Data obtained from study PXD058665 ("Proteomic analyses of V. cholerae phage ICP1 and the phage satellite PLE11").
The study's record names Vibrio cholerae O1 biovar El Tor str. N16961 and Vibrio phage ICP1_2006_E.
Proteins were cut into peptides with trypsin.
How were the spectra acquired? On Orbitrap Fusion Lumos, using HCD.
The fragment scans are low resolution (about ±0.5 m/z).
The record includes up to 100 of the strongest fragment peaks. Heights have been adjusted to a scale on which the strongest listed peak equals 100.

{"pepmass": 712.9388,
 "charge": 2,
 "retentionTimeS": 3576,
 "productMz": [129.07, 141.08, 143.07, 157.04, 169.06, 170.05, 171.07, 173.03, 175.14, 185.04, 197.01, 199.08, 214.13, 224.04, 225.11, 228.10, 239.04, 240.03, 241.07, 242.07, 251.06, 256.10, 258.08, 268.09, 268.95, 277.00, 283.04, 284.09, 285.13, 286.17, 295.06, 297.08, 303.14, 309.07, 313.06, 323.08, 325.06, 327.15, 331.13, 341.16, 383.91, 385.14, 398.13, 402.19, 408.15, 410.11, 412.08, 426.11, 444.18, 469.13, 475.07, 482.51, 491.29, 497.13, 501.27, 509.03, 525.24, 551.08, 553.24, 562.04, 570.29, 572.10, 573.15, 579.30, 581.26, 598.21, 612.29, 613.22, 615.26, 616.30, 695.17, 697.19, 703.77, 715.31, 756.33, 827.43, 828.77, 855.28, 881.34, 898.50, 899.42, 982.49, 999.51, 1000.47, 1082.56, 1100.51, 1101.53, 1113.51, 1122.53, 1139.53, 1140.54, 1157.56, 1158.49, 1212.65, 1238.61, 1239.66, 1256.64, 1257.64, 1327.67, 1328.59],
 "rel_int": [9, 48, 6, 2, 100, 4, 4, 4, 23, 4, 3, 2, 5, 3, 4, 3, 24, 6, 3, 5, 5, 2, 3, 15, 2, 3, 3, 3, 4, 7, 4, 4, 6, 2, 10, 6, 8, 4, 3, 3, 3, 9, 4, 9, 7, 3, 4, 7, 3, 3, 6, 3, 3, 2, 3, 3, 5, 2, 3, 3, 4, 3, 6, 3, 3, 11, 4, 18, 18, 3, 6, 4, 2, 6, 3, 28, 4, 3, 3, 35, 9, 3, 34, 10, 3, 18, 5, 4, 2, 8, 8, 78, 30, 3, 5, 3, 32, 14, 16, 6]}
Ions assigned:
mz,ion
175.14,y1
303.14,y2
402.19,y3
501.27,y4
615.26,y5
827.43,y7
898.50,y8
999.51,y9
1100.51,y10
1157.56,y11
1256.64,y12
1327.67,y13
169.06,b2
268.09,b3
325.06,b4
426.11,b5
598.21,b7
1122.53,b12
157.04,y1-H2O
285.13,y2-H2O
286.17,y2-NH3
385.14,y3-NH3
982.49,y9-NH3
1082.56,y10-H2O
1139.53,y11-H2O
1238.61,y12-H2O
408.15,b5-H2O
141.08,a2
297.08,a4
398.13,a5
616.30,y5 isotope
899.42,y8 isotope
1000.47,y9 isotope
1101.53,y10 isotope
1158.49,y11 isotope
1257.64,y12 isotope
1328.59,y13 isotope
Shortlist:
1) PAVGTTALVNVVKR, almost certain
Elemental formula: C63H113N19O18; Monoisotopic mass: 1423.8511 Da; Error: +8.4 ppm; Explained intensity: 70%; Measured neutral mass: 1423.863 Da